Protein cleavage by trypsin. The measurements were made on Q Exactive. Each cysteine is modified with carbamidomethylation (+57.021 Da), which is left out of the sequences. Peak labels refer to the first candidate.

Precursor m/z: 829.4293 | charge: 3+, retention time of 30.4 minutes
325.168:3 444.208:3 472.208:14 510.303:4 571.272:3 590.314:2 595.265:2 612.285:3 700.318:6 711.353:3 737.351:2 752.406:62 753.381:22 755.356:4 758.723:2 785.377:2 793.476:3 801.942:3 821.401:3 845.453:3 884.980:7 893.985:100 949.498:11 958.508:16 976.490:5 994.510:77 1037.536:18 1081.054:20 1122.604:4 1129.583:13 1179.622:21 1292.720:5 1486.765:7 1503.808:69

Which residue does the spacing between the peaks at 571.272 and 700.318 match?
Peak-to-peak difference 129.046; matches glutamate (E), residue mass 129.043.

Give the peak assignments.
internal PSSAE = 472.208; internal PNIGK = 510.303; b6 = 571.272; y11++ = 590.314; y5-NH3 = 595.265; y5 = 612.285; b7 = 700.318; y6 = 711.353; y14++ = 752.406; y15++ = 801.942; y16++ = 845.453; y17-H2O++ = 884.980; y17++ = 893.985; y18-H2O++ = 949.498; y18++ = 958.508; y9-H2O = 976.490; y9 = 994.510; y20++ = 1037.536; y21++ = 1081.054; y10 = 1122.604; y22++ = 1129.583; y11 = 1179.622; y12 = 1292.720; y14-NH3 = 1486.765; y14 = 1503.808

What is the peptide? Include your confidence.
- LDPSSAEPSVPNIGKPSVVNHEGR (0.99)